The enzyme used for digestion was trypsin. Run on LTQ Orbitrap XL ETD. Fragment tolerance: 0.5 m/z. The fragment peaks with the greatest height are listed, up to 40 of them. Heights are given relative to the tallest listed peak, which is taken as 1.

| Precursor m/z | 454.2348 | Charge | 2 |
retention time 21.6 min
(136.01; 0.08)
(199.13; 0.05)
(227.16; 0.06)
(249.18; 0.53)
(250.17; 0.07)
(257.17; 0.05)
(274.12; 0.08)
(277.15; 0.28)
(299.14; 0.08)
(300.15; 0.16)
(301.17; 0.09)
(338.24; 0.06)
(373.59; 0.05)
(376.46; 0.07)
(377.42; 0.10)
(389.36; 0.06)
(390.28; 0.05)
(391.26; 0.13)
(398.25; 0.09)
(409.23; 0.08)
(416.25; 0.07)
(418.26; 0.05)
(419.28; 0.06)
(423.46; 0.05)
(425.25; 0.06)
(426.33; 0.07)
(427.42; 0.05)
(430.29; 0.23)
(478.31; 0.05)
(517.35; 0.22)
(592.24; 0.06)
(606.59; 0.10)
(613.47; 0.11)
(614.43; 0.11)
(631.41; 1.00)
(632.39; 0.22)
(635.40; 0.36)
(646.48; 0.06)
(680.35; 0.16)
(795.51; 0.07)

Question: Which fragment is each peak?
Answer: 430.29 = y(4), 517.35 = y(5), 631.41 = y(6), 277.15 = b(2), 391.26 = b(3), 478.31 = b(4), 646.48 = b(6), 249.18 = a(2), 632.39 = y(6) 13C

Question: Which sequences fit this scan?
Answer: YLNSPASR - 0.99

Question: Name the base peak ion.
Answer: The ion at m/z 631.41 is y(6), corresponding to the last 6 residues (NSPASR), charge 1+.

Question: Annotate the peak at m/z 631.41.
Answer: m/z 631.41 is due to y(6), that is, the last 6 residues (NSPASR), charge 1+.

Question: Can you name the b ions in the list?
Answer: b2, b3, b4 and b6.